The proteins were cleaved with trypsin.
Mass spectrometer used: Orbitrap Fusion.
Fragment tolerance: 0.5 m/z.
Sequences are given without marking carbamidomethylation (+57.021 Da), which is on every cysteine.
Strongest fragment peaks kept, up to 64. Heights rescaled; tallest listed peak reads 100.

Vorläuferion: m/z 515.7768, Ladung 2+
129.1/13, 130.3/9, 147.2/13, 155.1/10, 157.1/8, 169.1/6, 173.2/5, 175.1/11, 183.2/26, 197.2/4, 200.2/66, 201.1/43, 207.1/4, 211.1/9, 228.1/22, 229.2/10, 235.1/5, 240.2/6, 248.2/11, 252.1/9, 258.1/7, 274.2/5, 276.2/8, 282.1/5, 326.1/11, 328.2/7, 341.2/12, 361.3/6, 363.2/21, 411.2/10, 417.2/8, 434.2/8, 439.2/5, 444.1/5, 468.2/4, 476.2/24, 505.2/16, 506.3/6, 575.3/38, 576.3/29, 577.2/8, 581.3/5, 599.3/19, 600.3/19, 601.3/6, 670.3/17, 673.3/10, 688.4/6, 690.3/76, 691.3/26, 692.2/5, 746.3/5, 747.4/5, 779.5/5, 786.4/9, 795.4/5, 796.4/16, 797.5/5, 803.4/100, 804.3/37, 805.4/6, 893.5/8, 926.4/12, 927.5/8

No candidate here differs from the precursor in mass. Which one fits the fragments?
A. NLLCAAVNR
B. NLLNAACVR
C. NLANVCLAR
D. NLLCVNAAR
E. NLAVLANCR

B; NLLNAACVR.

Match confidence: 0.99
Identified fragments:
* 157.1 = y1-H2O
* 175.1 = y1
* 200.2 = a2
* 211.1 = b2-NH3
* 228.1 = b2
* 274.2 = y2
* 341.2 = b3
* 417.2 = y3-NH3
* 434.2 = y3
* 505.2 = y4
* 506.3 = y4+i
* 576.3 = y5
* 577.2 = y5+i
* 673.3 = y6-NH3
* 690.3 = y6
* 691.3 = y6+i
* 786.4 = y7-NH3
* 803.4 = y7
* 804.3 = y7+i